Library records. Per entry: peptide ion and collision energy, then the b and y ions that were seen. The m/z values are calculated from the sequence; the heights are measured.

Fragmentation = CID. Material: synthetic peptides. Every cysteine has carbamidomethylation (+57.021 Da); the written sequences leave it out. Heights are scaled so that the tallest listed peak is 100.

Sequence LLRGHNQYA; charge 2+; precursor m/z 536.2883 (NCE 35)
253.12 6 y2+
346.20 7 b6++
381.18 1 y3+
383.28 3 b3+
410.23 72 b7++
440.30 4 b4+
479.75 2 y8++
491.76 100 b8++
495.22 4 y4+
577.36 13 b5+
632.28 2 y5+
689.30 4 y6+
691.40 13 b6+
819.46 10 b7+
845.40 3 y7+

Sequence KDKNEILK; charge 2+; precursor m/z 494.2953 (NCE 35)
147.11 14 y1+
243.64 5 b4++
244.13 5 b2+
260.20 17 y2+
308.69 5 y5++
364.70 7 b6++
372.22 11 b3+
373.28 9 y3+
421.24 4 b7++
430.25 7 y7++
486.27 47 b4+
615.31 38 b5+
616.37 78 y5+
728.39 63 b6+
841.48 100 b7+
859.49 16 y7+

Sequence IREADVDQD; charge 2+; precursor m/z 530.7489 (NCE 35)
262.10 9 y2+
270.19 5 b2+
342.69 4 b6++
377.13 19 y3+
399.24 3 b3+
400.20 26 b7++
464.23 100 b8++
470.27 11 b4+
474.21 1 y8++
476.20 6 y4+
585.30 17 b5+
591.23 4 y5+
684.37 66 b6+
791.31 5 y7+
799.39 36 b7+
927.45 5 b8+

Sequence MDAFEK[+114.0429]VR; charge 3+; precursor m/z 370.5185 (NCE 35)
175.12 11 y1+
247.07 13 b2+
258.67 10 y3++
274.19 22 y2+
318.11 5 b3+
323.19 4 y4++
396.72 26 y5++
418.68 4 b6++
432.24 30 y6++
465.18 5 b4+
468.22 3 b7++
489.75 100 y7++
516.33 19 y3+
594.22 3 b5+
645.37 9 y4+
792.44 2 y5+

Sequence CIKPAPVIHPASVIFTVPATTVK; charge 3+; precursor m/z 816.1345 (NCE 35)
246.18 6 y2+
260.16 1 y5++
274.12 9 b2+
285.66 1 b5++
308.69 3 y6++
347.23 5 y3+
358.22 2 y7++
383.72 3 b7++
402.22 4 b3+
408.74 2 y8++
440.26 5 b8++
448.28 4 y4+
482.28 3 y9++
499.27 6 b4+
508.79 33 b9++
519.31 4 y5+
557.32 6 b10++
570.31 6 b5+
588.36 3 y11++
592.83 21 b11++
616.37 55 y6+
631.87 5 y12++
636.35 12 b12++
667.36 9 b6+
685.88 21 b13++
715.43 40 y7+
742.43 73 b14++
766.43 11 b7+
784.45 39 y15++
840.99 8 y16++
866.48 19 b16++
879.51 37 b8+
890.52 2 y17++
916.02 36 b17++
939.05 18 y18++
963.55 52 y9+
964.54 25 b18++
974.57 8 y19++
1000.06 18 b19++
1016.57 37 b9+
1023.09 100 y20++
1050.59 9 b20++
1076.64 46 y10+
1087.14 17 y21++
1101.11 22 b21++
1113.62 7 b10+
1143.68 3 y22++
1150.65 6 b22++
1175.70 11 y11+
1184.66 1 b11+
1262.74 8 y12+
1271.69 2 b12+
1333.77 4 y13+
1370.76 2 b13+
1430.83 37 y14+
1483.85 2 b14+
1567.88 3 y15+
1680.97 1 y16+

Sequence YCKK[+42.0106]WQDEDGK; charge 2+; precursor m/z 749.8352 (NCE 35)
319.16 16 y3+
324.10 34 b2+
439.19 1 y7++
448.20 36 y4+
452.20 8 b3+
468.72 3 b6++
524.24 27 y8++
526.24 2 b7++
563.23 39 y5+
588.29 65 y9++
622.30 70 b4+
648.27 3 b9++
668.30 45 y10++
676.78 4 b10++
691.29 34 y6+
808.38 28 b5+
877.37 100 y7+
936.44 21 b6+
1047.47 91 y8+
1051.47 49 b7+
1175.57 45 y9+
1180.51 14 b8+
1295.54 66 b9+
1335.60 2 y10+
1352.56 5 b10+